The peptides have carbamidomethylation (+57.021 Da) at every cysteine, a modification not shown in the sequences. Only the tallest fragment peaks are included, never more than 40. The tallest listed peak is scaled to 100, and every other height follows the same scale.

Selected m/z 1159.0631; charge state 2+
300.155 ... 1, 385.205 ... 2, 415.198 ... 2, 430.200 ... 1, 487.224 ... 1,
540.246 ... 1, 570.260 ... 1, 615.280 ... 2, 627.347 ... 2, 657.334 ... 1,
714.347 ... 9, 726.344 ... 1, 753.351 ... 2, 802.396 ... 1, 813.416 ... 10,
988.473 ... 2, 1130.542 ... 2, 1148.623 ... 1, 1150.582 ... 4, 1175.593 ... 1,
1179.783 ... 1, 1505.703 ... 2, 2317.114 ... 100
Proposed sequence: EWLEGVVPGYAGAEHYVDTPK - 90%
Mods: none
Calculated monoisotopic mass: 2316.1063 Da
Explained intensity: 84%
Cleavages seen: 5 of 20
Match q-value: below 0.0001
Observed mass: 2316.112 Da
Interpreted peaks: b4-H2O = 540.246, b5 = 615.280, b6 = 714.347, y15 2+ = 802.396, b7 = 813.416, y8 = 988.473, b10 = 1130.542, parent = 2317.114

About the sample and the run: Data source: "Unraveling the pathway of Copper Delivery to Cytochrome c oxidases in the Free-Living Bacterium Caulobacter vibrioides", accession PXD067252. The sample is from Caulobacter vibrioides NA1000. Recorded for this sample: strain: NA1000; material: whole cells. The peptides result from digestion with trypsin. Analysis was carried out on timsTOF Pro.